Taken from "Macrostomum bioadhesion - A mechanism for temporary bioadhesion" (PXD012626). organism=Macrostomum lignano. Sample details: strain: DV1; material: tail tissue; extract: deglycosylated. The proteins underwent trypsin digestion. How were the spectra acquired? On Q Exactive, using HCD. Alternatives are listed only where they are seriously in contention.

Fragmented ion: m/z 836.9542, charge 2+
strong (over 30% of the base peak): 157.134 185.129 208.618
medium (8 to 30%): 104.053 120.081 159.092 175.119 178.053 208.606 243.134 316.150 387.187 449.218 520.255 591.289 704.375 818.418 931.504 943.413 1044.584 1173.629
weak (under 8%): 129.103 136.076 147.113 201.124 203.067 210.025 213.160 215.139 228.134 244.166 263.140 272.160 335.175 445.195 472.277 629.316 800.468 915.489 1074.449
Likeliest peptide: ALSDLELLNLAANGMK (uncertain) / ALSDIELLNLAANGMK (uncertain)
These differ only by I and L, which have the same mass.
Annotated peaks under the best match:
M immonium: 104.053
y1-H2O: 129.103
y1: 147.113
a2: 157.134
b2: 185.129
internal LS: 201.124
internal SD: 203.067
internal LE-CO: 215.139
internal LN: 228.134
internal LE: 243.134
a3: 244.166
b3: 272.160
internal LSD: 316.150
y3: 335.175
b4: 387.187
internal SDLE: 445.195
y4: 449.218
y5: 520.255
y6: 591.289
b6: 629.316
y7: 704.375
y8: 818.418
y9: 931.504
y10: 1044.584
y11: 1173.629